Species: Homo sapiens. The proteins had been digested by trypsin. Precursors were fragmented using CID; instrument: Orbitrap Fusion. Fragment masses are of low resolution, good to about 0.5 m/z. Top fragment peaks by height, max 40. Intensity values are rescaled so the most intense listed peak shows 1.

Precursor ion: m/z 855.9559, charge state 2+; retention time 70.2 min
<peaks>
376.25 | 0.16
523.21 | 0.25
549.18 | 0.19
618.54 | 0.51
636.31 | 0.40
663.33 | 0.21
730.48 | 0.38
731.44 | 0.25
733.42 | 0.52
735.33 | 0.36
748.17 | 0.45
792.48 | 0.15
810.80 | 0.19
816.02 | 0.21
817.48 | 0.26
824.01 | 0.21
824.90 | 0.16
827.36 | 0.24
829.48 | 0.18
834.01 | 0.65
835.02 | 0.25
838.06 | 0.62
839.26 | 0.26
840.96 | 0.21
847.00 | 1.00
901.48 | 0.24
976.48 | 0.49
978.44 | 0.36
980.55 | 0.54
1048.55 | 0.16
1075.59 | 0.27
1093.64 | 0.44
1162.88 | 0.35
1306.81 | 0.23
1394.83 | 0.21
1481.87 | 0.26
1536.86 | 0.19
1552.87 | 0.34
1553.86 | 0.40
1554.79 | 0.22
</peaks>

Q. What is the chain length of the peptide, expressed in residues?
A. 13 amino acid residues.

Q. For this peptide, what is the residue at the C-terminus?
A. R, that is, arginine.

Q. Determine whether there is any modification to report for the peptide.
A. Yes. What should be reported: a TMT 6/10/11-plex tag on the N-terminus and acetylation on K6.

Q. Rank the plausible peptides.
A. (tmt)-STMNFK(ac)IGGVTER
Assignment confidence: confident

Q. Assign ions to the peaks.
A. {"618.54": "y6", "731.44": "y7", "901.48": "y8", "1048.55": "y9", "1394.83": "y12", "663.33": "b4", "980.55": "b6", "1093.64": "b7", "1306.81": "b10", "1536.86": "b12", "792.48": "b5-H2O", "1075.59": "b7-H2O", "847.00": "precursor-H2O^2+"}